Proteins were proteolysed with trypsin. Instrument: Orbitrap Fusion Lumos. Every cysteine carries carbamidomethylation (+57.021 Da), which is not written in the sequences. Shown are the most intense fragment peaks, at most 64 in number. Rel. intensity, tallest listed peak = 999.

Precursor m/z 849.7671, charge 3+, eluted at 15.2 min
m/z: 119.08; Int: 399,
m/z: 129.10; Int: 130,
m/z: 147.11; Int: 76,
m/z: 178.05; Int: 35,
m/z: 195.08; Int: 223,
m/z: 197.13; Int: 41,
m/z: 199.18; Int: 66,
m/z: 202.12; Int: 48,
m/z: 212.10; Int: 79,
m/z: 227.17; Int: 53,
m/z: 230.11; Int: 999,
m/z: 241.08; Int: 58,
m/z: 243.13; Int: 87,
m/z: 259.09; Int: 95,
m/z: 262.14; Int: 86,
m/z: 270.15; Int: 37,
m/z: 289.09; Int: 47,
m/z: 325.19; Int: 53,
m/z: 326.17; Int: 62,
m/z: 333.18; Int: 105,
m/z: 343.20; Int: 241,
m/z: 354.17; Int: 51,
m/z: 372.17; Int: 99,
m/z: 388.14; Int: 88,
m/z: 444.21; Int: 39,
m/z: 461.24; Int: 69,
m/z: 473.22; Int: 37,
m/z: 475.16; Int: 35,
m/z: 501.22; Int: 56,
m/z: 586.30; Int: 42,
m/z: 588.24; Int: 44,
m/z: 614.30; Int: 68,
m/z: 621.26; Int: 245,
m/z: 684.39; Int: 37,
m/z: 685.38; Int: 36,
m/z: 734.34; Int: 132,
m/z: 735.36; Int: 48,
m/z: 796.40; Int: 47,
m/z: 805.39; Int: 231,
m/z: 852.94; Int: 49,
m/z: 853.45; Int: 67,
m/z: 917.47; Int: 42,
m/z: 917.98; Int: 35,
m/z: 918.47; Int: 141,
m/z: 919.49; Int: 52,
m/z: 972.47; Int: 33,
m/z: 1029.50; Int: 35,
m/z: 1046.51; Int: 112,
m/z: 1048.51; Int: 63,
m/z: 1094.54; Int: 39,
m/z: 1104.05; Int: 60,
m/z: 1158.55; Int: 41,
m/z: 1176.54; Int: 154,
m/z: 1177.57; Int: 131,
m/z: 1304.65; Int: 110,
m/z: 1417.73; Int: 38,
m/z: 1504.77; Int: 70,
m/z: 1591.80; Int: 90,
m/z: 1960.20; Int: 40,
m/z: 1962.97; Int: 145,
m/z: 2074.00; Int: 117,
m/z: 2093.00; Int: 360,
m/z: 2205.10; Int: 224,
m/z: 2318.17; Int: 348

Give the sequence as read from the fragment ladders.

The precursor ion (m/z 849.7671, charge 3+) has a neutral mass of 2546.279 Da.

Beginning at water plus a proton (19.018), read the y ions from the C-terminus:
y1 147.11: +128.09 = K
y2 262.14: +115.03 = D
y3 333.18: +71.04 = A
y4 461.24: +128.06 = Q
y5 621.26: +160.02 = C(+57.02)
y6 734.34: +113.08 = L/I
y7 805.39: +71.05 = A
y8 918.47: +113.08 = L/I
y10 1176.54: +258.07 = perhaps E + E
y11 1304.65: +128.11 = K
y12 1417.73: +113.08 = L/I
y13 1504.77: +87.04 = S
y14 1591.80: +87.03 = S
y(n) 1962.97: +371.17 = a gap, left open
y(n) 2205.10: +242.13 = tentatively E + L/I, or K + N, order unknown
y(n) 2318.17: +113.07 = L/I
Delta mass, final y ion to intact peptide (MH+): 229.12 = tentatively Q + T, order unknown

Stepping through the b ions from the N-terminus, beginning from a proton (1.007):
b2 230.11: +229.10 = tentatively Q + T, order unknown
b3 343.20: +113.09 = L/I

Combined: <229.10>L<242.13><371.17>SSLK<258.07>LALCQADK. These steps give only the mass of each gap. Leu and Ile weigh the same, so both are written L.

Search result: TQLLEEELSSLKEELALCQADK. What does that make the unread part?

The gap of 229.10 is TQ, calculated 229.106.
The gap of 242.13 is LE, calculated 242.127.
The gap of 371.17 is EEL, calculated 371.169.
The gap of 258.07 is EE, calculated 258.085.
Total: 2546.279 Da calculated, 2546.279 Da from the precursor.

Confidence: very high, 99%
Annotation: y1-H2O at 129.10, y1 at 147.11, internal-LL-CO at 199.18, a2 at 202.12, b2-H2O at 212.10, internal-LL at 227.17, b2 at 230.11, internal-EE-H2O at 241.08, internal-LE at 243.13, internal-EE at 259.09, y2 at 262.14, internal-CQ at 289.09, b3-H2O at 325.19, b3-NH3 at 326.17, y3 at 333.18, b3 at 343.20, internal-LEE-H2O at 354.17, internal-LEE at 372.17, internal-EEE at 388.14, y4-NH3 at 444.21, y4 at 461.24, internal-ALCQ at 473.22, internal-CQAD at 475.16, internal-LEEE at 501.22, y5 at 621.26, y6 at 734.34, y14^2 at 796.40, y7 at 805.39, y15^2 at 852.94, y16^2 at 917.47, y8 at 918.47, y9-H2O at 1029.50, y18^2 at 1046.51, y19-NH3^2 at 1094.54, y10-H2O at 1158.55, y10 at 1176.54, y11 at 1304.65, y12 at 1417.73, y13 at 1504.77, y14 at 1591.80, y17 at 1962.97, y18-H2O at 2074.00, y19 at 2205.10, y20 at 2318.17